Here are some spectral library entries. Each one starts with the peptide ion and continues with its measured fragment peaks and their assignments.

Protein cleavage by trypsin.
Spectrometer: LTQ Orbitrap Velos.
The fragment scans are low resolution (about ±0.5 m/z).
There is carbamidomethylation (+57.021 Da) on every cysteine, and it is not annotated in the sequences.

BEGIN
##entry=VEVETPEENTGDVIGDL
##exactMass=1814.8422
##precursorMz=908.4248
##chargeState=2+
Peak m/z | Abund | Annotation
417.22 | 15 | y4
457.21 | 20 | b4
540.34 | 21 | 
558.27 | 41 | b5
648.25 | 13 | 
700.40 | 18 | 
747.94 | 18 | 
756.64 | 21 | 
757.38 | 14 | 
772.43 | 12 | 
773.38 | 21 | 
784.36 | 16 | b7
785.48 | 22 | 
786.62 | 12 | 
789.35 | 23 | y8
833.64 | 15 | 
834.41 | 19 | 
842.67 | 14 | 
843.46 | 16 | 
844.53 | 13 | 
851.28 | 12 | 
864.44 | 17 | 
872.49 | 29 | 
873.42 | 19 | 
874.43 | 12 | 
875.51 | 17 | 
876.61 | 19 | 
877.66 | 17 | 
879.58 | 12 | 
880.69 | 14 | 
881.62 | 22 | 
882.53 | 22 | 
885.55 | 19 | 
886.59 | 16 | 
887.53 | 17 | 
889.25 | 38 | 
890.20 | 85 | 
891.13 | 72 | 
892.14 | 28 | 
893.27 | 18 | 
894.39 | 14 | 
895.31 | 23 | b8-H2O
898.17 | 21 | 
899.00 | 16 | 
943.52 | 13 | 
1027.47 | 24 | b9
1032.42 | 17 | y10
1120.53 | 15 | 
1121.56 | 26 | 
1127.42 | 14 | 
1128.48 | 25 | b10
1169.55 | 82 | 
1170.52 | 37 | 
1185.49 | 13 | b11
1240.53 | 14 | y12-H2O
1258.49 | 100 | y12
1259.52 | 44 | y12 iso1
1300.47 | 12 | b12
1359.54 | 32 | y13
1360.62 | 13 | y13 iso1
1399.58 | 24 | b13
1400.57 | 15 | b13 iso1
1512.60 | 23 | b14
1513.60 | 13 | b14 iso1
END
How sure: very high, 99%